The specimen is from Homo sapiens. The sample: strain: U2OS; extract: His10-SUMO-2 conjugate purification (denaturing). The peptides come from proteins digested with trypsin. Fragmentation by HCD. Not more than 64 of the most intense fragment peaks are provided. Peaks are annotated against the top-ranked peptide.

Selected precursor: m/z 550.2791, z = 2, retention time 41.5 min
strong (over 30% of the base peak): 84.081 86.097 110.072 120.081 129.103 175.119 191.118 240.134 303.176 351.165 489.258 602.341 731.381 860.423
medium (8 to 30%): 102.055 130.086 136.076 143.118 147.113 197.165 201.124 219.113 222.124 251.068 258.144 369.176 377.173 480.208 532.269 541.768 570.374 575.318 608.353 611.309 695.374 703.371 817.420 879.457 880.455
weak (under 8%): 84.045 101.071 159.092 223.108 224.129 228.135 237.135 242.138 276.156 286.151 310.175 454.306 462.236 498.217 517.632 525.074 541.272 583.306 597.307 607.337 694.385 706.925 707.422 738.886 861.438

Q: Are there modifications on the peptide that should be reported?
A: The answer is yes: cyclisation to pyroglutamate on the N-terminus.

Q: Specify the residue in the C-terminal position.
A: Arginine, i.e. R.

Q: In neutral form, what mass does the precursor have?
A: Subtract 1.00728 from the m/z and multiply the result by 2: 1098.544 Da.

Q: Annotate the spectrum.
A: 175.119 = y1; 303.176 = y2; 489.258 = y3; 602.341 = y4; 731.381 = y5; 860.423 = y6; 240.134 = b2; 369.176 = b3; 498.217 = b4; 611.309 = b5; 286.151 = y2-NH3; 222.124 = b2-H2O; 223.108 = b2-NH3; 351.165 = b3-H2O; 480.208 = b4-H2O; 84.045 = a1; 583.306 = a5; 541.272 = precursor-H2O^2; 541.768 = precursor-NH3^2; 258.144 = KE internal; 84.081 = imm K-NH3; 86.097 = imm L/I; 101.071 = imm Q; 102.055 = imm E; 159.092 = imm W

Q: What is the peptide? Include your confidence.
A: [Gln->pyro-Glu]-QKEELWQR (99%)

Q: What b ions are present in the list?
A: b2, b3, b4 and b5.